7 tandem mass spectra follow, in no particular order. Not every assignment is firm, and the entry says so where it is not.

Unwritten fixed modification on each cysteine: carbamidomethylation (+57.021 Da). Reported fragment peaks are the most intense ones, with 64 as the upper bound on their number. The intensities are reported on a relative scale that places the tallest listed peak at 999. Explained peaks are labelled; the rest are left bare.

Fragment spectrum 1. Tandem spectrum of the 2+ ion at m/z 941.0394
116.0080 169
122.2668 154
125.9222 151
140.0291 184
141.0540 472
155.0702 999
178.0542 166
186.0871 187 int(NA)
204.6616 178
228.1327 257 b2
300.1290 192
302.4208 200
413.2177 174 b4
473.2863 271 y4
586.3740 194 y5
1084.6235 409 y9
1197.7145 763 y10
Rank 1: INNAASIIALQWLALNR
Confidence: strong, 90%
Chemical formula: C85H141N25O23; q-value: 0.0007

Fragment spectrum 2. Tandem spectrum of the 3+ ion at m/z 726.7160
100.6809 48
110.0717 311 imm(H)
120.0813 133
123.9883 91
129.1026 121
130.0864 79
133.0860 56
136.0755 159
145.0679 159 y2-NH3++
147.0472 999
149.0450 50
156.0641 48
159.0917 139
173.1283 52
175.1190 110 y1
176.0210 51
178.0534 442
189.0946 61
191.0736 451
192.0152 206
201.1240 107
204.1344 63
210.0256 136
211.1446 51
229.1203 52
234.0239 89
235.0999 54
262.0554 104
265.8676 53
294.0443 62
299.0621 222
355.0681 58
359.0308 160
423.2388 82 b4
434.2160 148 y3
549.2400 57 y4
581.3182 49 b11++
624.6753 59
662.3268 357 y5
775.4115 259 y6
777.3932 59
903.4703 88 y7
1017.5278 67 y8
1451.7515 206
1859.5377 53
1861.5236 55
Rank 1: ATIHPGKLDDINQILDQMR
Confidence: strong, 90%
Chemical formula: C93H156N28O30S; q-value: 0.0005

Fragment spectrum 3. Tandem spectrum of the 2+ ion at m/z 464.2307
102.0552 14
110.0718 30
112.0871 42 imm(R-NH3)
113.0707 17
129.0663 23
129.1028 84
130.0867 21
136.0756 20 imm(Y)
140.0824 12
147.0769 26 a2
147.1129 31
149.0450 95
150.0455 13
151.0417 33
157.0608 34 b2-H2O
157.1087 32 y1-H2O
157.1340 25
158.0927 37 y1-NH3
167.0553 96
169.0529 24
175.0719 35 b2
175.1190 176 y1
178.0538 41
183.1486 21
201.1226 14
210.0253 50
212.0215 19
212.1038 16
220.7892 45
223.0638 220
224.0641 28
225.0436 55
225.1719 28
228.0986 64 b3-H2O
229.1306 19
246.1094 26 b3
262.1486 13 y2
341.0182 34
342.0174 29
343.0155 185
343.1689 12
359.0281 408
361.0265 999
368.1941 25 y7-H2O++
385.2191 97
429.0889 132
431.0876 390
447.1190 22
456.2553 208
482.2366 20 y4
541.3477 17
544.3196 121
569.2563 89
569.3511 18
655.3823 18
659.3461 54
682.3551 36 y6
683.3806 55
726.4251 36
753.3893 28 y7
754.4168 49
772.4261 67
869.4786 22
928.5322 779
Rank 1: SSALSYGSR
Confidence: strong, 90%
Chemical formula: C38H62N12O15; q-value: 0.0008

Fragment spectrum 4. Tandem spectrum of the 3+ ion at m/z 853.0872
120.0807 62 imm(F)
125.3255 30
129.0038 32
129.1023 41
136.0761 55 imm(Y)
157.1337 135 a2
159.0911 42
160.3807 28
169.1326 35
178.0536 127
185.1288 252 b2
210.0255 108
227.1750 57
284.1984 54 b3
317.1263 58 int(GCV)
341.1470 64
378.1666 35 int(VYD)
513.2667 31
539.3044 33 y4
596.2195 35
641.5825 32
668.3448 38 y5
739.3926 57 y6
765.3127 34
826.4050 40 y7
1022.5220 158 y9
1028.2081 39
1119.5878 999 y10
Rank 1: LAVFDGCVVYDAQPPVSAEHVQR
Confidence: strong, 90%
Chemical formula: C113H173N31O35S; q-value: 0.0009

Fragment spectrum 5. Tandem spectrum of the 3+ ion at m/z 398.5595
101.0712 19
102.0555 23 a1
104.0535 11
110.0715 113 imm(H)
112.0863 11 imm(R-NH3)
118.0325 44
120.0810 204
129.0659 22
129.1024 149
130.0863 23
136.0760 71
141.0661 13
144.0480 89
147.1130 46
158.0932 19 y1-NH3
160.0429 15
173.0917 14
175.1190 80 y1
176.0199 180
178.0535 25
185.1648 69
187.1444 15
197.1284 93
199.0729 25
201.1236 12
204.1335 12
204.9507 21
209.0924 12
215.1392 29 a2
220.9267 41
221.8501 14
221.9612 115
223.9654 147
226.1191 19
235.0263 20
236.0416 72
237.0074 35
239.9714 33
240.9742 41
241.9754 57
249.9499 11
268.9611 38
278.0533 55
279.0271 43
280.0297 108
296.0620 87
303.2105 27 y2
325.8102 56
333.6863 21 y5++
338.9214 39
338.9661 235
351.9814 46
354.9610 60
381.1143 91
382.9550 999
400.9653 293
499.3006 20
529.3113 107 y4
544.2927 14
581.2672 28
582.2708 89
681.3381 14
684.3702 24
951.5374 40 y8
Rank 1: EIATLHPEKR
Confidence: strong, 90%
Chemical formula: C52H88N16O16; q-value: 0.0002

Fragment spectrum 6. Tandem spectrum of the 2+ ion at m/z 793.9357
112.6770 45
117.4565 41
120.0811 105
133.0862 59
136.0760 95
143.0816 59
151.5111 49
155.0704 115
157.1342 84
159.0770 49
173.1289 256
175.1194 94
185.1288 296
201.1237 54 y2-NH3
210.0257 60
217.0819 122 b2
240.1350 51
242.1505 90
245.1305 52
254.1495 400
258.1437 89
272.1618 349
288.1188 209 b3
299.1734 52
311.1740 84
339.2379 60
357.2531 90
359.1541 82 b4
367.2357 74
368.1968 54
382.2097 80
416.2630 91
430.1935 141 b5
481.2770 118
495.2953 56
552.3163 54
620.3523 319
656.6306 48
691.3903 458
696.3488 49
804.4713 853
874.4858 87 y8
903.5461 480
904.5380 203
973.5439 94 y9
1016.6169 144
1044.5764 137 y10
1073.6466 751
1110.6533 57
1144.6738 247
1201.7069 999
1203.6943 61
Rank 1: TDAAALAVDVESLLAK
Confidence: strong, 90%
Chemical formula: C69H119N17O25; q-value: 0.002

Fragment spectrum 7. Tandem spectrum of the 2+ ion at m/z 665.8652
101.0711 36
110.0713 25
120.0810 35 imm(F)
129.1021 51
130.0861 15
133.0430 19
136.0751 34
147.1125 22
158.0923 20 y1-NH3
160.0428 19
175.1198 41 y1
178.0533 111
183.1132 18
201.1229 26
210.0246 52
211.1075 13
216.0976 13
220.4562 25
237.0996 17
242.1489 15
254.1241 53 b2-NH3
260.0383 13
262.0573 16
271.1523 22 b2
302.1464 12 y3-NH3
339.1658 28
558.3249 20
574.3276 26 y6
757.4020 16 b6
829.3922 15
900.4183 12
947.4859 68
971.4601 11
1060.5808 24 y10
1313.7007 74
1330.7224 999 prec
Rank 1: NRLPFEAIASGR
Confidence: weak, 45%
Runners-up: NRLPFEALASGR - weak, 45%
Mass alone cannot separate the I and L versions.

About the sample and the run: Digestion: trypsin. The data come from Orbitrap Fusion. Where isotope peaks gave a fragment's charge, it was converted to its singly charged m/z.